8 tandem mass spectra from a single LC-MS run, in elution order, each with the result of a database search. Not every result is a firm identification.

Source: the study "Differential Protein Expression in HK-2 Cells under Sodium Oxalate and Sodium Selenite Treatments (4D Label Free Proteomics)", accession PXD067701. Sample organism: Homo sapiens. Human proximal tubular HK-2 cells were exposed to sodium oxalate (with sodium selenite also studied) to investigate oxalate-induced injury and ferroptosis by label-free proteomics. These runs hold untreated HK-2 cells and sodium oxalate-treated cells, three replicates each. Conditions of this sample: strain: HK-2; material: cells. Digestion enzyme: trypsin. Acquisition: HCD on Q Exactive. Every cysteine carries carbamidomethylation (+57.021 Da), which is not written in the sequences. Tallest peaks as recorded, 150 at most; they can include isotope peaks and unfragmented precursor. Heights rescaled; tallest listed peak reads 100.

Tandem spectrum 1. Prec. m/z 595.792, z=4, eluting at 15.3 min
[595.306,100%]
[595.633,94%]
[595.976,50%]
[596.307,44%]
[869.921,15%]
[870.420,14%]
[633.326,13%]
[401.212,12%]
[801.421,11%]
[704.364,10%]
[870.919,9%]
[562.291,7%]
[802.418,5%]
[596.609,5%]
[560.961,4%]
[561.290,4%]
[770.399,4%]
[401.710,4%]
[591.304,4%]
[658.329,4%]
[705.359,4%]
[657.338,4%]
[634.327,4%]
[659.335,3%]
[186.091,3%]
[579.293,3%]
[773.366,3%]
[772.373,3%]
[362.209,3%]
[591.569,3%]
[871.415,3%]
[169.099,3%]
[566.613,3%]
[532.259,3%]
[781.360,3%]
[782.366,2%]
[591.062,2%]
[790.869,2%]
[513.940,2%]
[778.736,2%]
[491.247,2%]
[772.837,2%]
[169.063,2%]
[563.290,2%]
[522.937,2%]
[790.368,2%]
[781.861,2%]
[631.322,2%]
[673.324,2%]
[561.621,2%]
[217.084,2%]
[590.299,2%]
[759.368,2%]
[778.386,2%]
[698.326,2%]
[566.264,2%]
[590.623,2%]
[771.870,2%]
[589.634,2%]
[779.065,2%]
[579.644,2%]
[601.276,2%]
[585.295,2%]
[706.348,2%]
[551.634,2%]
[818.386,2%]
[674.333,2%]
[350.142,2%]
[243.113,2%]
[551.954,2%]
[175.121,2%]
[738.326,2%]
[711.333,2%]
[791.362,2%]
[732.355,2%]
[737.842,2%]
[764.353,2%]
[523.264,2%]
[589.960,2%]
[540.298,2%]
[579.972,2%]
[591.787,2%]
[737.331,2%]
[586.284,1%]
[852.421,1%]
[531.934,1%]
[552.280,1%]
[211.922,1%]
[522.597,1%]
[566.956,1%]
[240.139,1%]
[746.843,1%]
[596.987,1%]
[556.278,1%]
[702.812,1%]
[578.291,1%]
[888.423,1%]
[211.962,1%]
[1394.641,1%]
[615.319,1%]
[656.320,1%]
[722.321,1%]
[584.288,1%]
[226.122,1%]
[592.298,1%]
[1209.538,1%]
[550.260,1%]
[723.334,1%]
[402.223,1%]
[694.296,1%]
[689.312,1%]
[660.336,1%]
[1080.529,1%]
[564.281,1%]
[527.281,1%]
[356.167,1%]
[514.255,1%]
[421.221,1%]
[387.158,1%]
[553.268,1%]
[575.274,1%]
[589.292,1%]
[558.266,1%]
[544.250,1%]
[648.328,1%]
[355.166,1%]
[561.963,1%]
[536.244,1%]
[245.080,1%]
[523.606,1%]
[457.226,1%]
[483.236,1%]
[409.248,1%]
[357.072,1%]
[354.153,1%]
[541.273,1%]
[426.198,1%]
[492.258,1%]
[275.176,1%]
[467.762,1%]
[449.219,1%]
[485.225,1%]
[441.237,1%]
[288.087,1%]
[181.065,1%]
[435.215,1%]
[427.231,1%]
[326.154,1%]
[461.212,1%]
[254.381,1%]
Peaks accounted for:
275.18: y3
362.21: y4
491.25: y5
562.29: y6
633.33: y7
704.36: y8
801.42: y9
401.21: y9++
566.26: y13++
673.32: y15++
589.63: y19+++
732.36: y23+++
186.09: b2
243.11: b3
711.33: b14++
746.84: b15++
790.37: b16++
615.32: y7-H2O
778.39: y17-NH3++
169.06: b2-NH3
702.81: b14-NH3++
737.84: b15-H2O++
738.33: b15-NH3++
781.36: b16-H2O++
240.14: internal-PAA
288.09: internal-N[+0.9840]GD
387.16: internal-VN[+0.9840]GD
401.71: y9++ 13C
563.29: y6 13C
634.33: y7 13C
781.86: b16-H2O++ 13C
782.37: b16-H2O++ 13C2
790.87: b16++ 13C
802.42: y9 13C
Top candidate: ANGQENGHVKVN[+0.9840]GDASPAAAESGAK
Confidence: 0.70
Could also be: ANGQEN[+0.9840]GHVKVNGDASPAAAESGAK (0.25)
The site of the modification is ambiguous.
Protein match: Myristoylated alanine-rich C-kinase substrate (MARCKS, P29966)

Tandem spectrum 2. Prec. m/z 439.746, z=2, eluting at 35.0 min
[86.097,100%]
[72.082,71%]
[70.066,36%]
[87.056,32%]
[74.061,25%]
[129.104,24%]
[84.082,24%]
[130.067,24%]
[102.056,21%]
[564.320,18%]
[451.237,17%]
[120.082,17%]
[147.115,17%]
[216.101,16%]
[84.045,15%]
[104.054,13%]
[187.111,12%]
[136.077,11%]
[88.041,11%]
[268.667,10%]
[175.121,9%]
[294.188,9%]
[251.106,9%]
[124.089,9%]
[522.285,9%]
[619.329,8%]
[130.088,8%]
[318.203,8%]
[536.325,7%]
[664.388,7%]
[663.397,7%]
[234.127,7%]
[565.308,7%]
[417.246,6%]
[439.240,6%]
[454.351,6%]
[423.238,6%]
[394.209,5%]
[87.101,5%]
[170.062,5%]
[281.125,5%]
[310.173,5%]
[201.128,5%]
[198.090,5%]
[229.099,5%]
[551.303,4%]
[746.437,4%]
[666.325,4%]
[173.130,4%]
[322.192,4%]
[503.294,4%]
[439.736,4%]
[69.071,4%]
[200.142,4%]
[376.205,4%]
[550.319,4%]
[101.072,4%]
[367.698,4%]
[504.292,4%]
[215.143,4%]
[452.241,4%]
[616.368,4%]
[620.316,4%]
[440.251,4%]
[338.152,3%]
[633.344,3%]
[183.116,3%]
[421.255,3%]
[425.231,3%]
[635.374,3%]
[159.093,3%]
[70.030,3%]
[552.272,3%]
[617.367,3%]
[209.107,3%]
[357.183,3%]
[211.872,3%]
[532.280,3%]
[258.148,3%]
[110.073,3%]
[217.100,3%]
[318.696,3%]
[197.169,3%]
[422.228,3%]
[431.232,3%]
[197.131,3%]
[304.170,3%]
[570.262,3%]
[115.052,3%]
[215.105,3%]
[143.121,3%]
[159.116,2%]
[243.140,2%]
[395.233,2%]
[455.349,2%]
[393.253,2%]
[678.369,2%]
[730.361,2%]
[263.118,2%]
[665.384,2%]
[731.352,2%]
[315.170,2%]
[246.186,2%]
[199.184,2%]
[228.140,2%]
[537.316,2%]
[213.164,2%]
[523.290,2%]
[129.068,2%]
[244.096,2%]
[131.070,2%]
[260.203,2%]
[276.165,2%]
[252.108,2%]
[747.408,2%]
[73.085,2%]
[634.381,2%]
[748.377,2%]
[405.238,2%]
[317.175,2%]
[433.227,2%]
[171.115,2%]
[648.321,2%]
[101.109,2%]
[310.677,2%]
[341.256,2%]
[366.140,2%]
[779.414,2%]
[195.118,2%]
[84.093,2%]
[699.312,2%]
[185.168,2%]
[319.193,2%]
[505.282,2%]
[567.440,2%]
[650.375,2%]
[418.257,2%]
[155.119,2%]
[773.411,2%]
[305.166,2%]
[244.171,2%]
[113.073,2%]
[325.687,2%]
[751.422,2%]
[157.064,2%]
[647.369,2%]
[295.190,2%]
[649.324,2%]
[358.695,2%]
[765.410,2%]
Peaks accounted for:
175.12: y1
322.19: y2
451.24: y3
564.32: y4
663.40: y5
216.10: b2
315.17: b3
305.17: y2-NH3
433.23: y3-H2O
198.09: b2-H2O
101.07: a1
431.23: precursor-NH3++
72.08: V immonium
84.05: E-H2O immonium
86.10: L/I immonium
102.06: E immonium
120.08: F immonium
73.09: V immonium 13C
87.10: L/I immonium 13C
452.24: y3 13C
Top candidate: QSVLEFR
Confidence: 0.45
Could also be: another sequence or form (0.55)

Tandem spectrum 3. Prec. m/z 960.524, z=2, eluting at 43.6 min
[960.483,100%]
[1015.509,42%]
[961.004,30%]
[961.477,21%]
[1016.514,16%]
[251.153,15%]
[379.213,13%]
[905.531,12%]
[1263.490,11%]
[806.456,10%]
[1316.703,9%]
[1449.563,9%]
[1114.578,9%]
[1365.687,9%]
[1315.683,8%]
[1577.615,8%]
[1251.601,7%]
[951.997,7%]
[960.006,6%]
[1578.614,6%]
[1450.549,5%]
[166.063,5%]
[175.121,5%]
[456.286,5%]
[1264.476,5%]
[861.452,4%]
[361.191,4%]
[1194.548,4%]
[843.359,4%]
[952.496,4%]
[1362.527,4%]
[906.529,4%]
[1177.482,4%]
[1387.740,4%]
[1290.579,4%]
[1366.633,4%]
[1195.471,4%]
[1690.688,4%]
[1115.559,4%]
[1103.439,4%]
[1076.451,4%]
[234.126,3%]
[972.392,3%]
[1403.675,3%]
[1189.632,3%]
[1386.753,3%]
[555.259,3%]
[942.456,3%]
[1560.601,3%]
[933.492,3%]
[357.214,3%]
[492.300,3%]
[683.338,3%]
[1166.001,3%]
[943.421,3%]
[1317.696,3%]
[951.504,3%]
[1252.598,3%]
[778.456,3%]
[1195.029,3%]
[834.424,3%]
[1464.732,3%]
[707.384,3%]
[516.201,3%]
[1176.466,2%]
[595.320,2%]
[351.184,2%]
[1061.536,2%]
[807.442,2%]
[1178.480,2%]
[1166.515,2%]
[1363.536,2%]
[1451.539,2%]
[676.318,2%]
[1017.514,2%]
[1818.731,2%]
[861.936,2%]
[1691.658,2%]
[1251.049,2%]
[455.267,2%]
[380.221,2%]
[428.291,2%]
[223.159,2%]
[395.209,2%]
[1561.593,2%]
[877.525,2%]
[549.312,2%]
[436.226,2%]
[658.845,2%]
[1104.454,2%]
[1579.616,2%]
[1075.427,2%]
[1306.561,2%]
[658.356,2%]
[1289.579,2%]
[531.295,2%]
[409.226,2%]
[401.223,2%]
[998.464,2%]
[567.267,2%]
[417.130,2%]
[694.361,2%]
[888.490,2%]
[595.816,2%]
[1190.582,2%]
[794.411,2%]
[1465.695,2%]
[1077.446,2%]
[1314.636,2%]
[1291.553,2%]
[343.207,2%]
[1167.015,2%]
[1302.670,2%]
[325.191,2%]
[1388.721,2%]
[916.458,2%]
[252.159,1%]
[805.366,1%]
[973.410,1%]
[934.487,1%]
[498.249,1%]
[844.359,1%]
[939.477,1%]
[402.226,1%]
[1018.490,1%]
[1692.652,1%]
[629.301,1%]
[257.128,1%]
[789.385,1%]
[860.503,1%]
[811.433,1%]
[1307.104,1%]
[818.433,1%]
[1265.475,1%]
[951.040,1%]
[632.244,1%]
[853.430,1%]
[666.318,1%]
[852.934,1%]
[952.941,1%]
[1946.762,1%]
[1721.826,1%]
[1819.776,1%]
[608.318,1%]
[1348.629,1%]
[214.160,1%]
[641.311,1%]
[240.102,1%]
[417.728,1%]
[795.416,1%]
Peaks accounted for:
175.12: y1
676.32: y5
805.37: y6
1015.51: y8
1114.58: y9
1365.69: y11
683.34: y11++
1464.73: y12
861.45: y15++
343.21: b4
456.29: b5
806.46: b8
905.53: b9
998.46: y8-NH3
1348.63: y11-NH3
852.93: y15-NH3++
325.19: b4-H2O
888.49: b9-NH3
807.44: b15-H2O++
428.29: a5
951.50: precursor-H2O++
952.00: precursor-NH3++
357.21: internal-VSGL
853.43: y15-NH3++ 13C
906.53: b9 13C
952.50: precursor-NH3++ 13C
1016.51: y8 13C
1017.51: y8 13C2
Top candidate: VVSGLVNHVPLEQMQNR
Confidence: 0.99
Modified residues: none; Bonds covered: 9 of 16; Protein match: Aminoacyl tRNA synthase complex-interacting multifunctional protein 1 (AIMP1, Q12904); Residues the ladder does not order: S3-G4, N7-H8, P10-L11, Q13-N16

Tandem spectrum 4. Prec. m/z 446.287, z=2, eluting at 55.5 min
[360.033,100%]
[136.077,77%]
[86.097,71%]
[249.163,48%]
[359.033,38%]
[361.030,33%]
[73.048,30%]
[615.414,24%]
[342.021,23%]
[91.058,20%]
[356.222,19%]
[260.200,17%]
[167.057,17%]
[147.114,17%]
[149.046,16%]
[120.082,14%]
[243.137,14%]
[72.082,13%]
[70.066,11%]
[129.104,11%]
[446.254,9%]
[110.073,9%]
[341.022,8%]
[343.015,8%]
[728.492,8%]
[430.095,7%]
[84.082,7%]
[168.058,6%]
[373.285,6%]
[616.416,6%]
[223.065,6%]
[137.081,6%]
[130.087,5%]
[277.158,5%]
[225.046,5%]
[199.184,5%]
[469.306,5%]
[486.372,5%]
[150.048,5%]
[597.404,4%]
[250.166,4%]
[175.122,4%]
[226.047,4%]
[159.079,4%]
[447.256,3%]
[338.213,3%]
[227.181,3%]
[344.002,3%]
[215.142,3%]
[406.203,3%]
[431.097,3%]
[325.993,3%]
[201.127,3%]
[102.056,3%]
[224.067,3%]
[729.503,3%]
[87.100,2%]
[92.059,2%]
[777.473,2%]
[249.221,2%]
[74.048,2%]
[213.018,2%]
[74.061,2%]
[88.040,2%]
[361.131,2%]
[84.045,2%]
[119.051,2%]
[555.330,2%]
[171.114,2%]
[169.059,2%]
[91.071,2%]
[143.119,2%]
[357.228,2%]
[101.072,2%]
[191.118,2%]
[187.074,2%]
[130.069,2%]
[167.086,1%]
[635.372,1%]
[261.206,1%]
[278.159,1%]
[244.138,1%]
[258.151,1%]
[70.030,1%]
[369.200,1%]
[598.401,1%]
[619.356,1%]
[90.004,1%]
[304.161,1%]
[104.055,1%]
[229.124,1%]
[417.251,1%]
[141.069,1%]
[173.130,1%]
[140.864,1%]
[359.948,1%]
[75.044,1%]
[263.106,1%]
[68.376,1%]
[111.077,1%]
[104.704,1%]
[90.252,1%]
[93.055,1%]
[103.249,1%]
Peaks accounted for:
147.11: y1
260.20: y2
373.29: y3
486.37: y4
615.41: y5
277.16: b2
406.20: b3
129.10: y1-H2O
130.09: y1-NH3
597.40: y5-H2O
249.16: a2
338.21: internal-LEL-H2O
356.22: internal-LEL
469.31: internal-LELL
84.05: E-H2O immonium
84.08: K-NH3 immonium
86.10: L/I immonium
102.06: E immonium
136.08: Y immonium
87.10: L/I immonium 13C
137.08: Y immonium 13C
250.17: a2 13C
278.16: b2 13C
357.23: internal-LEL 13C
616.42: y5 13C
Top candidate: YLELLLK
Confidence: 0.95
Modified residues: none; Bonds covered: 5 of 6; Protein match: Kinase D-interacting substrate of 220 kDa (KIDINS220, Q9ULH0); Residues the ladder does not order: Y1-L2

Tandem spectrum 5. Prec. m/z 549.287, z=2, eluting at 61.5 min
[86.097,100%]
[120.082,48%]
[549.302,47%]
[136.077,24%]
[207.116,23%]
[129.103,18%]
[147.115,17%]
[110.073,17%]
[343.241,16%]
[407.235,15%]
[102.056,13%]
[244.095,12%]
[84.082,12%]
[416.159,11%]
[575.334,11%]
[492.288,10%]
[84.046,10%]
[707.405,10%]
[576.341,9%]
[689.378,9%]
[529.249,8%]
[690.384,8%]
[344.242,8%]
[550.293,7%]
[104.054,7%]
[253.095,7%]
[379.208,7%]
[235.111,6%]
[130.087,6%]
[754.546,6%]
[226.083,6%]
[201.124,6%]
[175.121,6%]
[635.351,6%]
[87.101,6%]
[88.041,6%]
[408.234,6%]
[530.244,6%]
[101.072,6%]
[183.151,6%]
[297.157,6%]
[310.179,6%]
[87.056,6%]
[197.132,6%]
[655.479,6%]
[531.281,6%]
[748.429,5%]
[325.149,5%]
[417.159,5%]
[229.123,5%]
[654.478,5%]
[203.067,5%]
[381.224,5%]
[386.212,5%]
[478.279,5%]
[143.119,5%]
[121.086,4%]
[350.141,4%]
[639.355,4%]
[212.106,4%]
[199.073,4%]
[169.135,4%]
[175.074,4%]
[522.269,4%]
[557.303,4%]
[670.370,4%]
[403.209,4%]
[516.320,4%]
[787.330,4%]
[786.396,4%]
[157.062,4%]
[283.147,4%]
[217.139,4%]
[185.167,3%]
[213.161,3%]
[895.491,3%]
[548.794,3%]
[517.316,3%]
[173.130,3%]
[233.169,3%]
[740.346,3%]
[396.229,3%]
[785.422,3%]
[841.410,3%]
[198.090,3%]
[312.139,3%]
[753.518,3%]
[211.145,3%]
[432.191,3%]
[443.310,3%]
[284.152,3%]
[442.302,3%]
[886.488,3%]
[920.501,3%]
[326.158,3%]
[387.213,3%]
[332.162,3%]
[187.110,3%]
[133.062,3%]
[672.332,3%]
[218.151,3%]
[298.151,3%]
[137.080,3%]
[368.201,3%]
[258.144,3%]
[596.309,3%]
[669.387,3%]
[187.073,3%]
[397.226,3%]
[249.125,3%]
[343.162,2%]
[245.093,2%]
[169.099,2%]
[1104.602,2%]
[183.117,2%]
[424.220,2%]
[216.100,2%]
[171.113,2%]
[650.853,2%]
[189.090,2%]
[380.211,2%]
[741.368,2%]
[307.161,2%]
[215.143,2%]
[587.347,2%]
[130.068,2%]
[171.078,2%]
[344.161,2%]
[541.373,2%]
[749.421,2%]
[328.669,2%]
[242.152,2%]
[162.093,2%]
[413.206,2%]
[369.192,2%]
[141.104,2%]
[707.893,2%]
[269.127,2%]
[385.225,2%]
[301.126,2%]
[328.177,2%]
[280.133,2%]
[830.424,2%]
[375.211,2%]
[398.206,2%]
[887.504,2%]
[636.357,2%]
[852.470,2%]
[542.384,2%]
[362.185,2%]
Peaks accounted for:
147.12: y1
310.18: y2
407.24: y3
522.27: y4
635.35: y5
748.43: y6
895.49: y7
203.07: b2
350.14: b3
129.10: y1-H2O
130.09: y1-NH3
175.07: a2
84.08: K-NH3 immonium
86.10: L/I immonium
88.04: D immonium
120.08: F immonium
136.08: Y immonium
87.10: L/I immonium 13C
121.09: F immonium 13C
137.08: Y immonium 13C
636.36: y5 13C
Top candidate: SDFLLDPYK
Confidence: 0.75
Could also be: another sequence or form (0.25)

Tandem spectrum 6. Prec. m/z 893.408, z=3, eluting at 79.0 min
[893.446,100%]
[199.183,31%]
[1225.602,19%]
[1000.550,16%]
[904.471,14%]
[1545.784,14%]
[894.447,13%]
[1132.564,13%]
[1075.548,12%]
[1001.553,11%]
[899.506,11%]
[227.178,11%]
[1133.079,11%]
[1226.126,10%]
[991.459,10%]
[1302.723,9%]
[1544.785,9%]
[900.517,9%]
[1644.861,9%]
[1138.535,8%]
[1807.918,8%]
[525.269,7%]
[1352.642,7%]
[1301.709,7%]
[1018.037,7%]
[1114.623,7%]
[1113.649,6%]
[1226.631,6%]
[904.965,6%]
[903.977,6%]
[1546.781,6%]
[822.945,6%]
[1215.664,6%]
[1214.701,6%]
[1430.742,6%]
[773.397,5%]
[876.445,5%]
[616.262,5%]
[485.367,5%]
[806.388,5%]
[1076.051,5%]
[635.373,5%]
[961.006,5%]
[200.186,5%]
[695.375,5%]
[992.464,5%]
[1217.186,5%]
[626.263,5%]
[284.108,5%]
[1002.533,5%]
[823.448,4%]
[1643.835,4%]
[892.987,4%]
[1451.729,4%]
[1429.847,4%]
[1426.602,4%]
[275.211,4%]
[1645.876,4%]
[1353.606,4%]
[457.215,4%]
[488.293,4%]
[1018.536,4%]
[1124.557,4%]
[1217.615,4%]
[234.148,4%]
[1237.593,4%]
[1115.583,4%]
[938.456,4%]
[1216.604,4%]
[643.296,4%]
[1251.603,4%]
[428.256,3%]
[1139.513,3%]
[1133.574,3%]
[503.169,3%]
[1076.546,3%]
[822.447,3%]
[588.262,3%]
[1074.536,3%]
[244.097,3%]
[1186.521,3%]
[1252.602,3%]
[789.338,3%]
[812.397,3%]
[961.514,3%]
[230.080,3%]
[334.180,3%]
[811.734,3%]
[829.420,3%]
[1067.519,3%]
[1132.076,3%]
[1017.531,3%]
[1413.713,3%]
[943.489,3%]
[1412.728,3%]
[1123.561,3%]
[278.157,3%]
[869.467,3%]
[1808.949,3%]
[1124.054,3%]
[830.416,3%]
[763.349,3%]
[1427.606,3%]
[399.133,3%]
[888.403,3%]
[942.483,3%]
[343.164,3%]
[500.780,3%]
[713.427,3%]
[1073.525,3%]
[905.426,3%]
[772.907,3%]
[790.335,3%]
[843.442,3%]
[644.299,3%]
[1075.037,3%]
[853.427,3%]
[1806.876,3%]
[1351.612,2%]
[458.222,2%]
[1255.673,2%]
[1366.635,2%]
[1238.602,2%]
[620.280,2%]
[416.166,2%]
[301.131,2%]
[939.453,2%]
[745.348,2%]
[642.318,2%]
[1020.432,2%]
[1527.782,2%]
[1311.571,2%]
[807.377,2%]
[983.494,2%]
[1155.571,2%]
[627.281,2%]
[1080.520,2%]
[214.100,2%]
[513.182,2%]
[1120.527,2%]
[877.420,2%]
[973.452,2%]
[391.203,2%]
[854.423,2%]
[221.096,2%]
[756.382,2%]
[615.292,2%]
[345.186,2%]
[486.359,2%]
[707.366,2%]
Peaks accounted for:
234.15: y2
525.27: y4
695.38: y6
938.46: y8
1067.52: y9
1311.57: y11
1426.60: y12
763.35: b6
991.46: b8
1138.54: b9
1251.60: b10
1366.64: b11
1020.43: b17++
973.45: b8-H2O
1120.53: b9-H2O
939.45: y8 13C
992.46: b8 13C
1252.60: b10 13C
1427.61: y12 13C
Top candidate: EAQRDYLDFLDDEEDQGIYQSK selected as M+1
Confidence: 0.50
Could also be: another sequence or form (0.50)

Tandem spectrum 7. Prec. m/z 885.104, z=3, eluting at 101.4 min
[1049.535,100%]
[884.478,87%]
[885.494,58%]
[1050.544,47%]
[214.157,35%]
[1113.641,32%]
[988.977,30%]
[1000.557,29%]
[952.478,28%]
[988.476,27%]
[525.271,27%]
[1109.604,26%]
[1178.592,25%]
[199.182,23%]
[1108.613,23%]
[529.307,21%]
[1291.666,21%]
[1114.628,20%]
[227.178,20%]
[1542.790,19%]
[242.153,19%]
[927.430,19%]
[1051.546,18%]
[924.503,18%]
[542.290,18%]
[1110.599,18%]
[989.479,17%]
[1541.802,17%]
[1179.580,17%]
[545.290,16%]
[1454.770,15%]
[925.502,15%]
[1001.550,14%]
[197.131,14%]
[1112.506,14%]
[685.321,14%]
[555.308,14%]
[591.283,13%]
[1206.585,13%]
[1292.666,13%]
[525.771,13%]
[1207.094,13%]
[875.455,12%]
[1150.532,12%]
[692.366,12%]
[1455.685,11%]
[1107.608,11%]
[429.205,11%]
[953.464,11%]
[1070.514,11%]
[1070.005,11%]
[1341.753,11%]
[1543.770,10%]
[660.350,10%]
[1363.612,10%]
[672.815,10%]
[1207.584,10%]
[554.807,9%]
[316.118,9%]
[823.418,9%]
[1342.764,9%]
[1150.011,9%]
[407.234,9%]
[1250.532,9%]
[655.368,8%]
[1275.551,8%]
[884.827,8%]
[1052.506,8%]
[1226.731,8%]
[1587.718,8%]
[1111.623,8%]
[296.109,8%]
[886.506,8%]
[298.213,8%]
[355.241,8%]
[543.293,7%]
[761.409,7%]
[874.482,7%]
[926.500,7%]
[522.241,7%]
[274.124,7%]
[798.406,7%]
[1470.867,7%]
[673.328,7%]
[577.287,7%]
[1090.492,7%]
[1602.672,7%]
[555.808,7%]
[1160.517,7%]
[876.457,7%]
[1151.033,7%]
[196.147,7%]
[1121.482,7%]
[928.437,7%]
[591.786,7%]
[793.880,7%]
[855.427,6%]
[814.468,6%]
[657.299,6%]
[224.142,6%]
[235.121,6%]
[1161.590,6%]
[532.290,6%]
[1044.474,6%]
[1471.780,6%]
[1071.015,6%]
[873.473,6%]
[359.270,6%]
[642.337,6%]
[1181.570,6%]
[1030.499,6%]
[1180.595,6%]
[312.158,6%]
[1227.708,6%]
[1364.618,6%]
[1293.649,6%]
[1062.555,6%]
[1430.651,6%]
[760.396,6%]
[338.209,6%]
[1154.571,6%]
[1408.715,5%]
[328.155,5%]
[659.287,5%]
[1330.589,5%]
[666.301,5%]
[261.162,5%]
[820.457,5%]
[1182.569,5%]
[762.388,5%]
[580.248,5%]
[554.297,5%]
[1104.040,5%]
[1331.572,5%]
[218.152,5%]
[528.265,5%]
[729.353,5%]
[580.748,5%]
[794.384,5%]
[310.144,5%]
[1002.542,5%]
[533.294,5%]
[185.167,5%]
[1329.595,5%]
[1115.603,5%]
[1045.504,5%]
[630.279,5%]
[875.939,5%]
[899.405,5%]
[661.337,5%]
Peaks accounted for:
545.29: y4
692.37: y5
855.43: y6
952.48: y7
1049.54: y8
525.27: y8++
1178.59: y9
1291.67: y10
988.48: y16++
1070.01: y17++
1150.01: y18++
1206.59: y19++
242.15: b2
355.24: b3
528.27: y4-NH3
224.14: b2-H2O
338.21: b3-NH3
1044.47: b9-H2O
1181.57: b10-H2O
591.28: b10-H2O++
672.82: b11-H2O++
729.35: b12-H2O++
1587.72: b13-NH3
793.88: b13-H2O++
214.16: a2
310.14: internal-PET-H2O
328.16: internal-PET
525.77: y8++ 13C
591.79: b10-H2O++ 13C
794.38: b13-H2O++ 13C
988.98: y16++ 13C
989.48: y16++ 13C2
1050.54: y8 13C
1051.55: y8 13C2
1070.51: y17++ 13C
1071.02: y17++ 13C2
1182.57: b10-H2O 13C
1207.09: y19++ 13C
1292.67: y10 13C
Top candidate: QIICYPETGHYIEPPYFPLCR
Confidence: 0.99
Modified residues: only the fixed ones; Bonds covered: 11 of 20; Residues the ladder does not order: Q1-I2, P6-Y11, P18-R21

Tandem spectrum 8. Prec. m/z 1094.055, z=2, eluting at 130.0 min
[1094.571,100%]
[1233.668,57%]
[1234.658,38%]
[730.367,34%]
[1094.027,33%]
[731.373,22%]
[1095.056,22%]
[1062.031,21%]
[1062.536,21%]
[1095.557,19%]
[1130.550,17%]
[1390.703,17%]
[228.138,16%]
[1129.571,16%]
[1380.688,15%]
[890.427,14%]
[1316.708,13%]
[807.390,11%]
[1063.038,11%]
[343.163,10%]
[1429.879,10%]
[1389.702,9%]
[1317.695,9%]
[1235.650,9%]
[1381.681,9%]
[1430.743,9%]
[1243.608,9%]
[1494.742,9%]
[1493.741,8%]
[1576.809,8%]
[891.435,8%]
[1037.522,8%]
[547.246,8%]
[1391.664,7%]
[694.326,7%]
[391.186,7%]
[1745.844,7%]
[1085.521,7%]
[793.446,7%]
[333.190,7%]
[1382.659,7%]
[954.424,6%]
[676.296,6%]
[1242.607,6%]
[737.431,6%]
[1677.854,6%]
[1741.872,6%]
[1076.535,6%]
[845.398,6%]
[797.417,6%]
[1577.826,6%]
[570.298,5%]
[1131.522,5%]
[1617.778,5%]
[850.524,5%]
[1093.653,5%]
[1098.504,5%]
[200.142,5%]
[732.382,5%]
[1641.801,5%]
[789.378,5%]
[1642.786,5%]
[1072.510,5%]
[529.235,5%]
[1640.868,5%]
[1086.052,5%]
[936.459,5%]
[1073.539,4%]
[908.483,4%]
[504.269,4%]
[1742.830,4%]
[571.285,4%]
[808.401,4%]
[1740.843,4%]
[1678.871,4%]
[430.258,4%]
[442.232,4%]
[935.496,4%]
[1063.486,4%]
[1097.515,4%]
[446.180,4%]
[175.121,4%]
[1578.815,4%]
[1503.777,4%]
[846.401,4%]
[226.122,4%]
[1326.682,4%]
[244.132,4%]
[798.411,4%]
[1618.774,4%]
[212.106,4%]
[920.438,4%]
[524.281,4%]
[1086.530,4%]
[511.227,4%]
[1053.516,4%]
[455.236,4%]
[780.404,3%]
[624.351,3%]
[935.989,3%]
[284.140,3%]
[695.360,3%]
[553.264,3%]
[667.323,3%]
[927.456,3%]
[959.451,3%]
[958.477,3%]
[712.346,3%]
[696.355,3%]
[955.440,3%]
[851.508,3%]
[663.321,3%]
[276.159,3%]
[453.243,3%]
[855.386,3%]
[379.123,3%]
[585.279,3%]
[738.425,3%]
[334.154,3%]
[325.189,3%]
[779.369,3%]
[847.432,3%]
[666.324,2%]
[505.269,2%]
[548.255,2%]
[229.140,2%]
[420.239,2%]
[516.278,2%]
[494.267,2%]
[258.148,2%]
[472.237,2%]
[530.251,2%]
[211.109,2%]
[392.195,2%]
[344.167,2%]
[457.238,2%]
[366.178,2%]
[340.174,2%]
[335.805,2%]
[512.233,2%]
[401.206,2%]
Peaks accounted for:
276.16: y2
391.19: y3
504.27: y4
730.37: y6
845.40: y7
958.48: y8
1243.61: y11
1390.70: y12
1503.78: y13
1617.78: y14
1745.84: y16
228.14: b2
343.16: b3
442.23: b4
570.30: b6
797.42: b8
258.15: y2-H2O
712.35: y6-H2O
211.11: b2-NH3
553.26: b6-NH3
666.32: b7-H2O
780.40: b8-NH3
927.46: b9-NH3
200.14: a2
1085.52: precursor-NH3++
229.14: b2 13C
344.17: b3 13C
505.27: y4 13C
731.37: y6 13C
732.38: y6 13C2
846.40: y7 13C
1618.77: y14 13C
Top candidate: NLDVGANIFIGN[+0.9840]LDPEIDEK
Confidence: 0.90
Modified residues: deamidation on N12; Bonds covered: 13 of 19; Protein match: Splicing factor 3B subunit 4 (SF3B4, Q15427); Residues the ladder does not order: N1-L2, G5-A6, I10-N12, P15-E16, E19-K20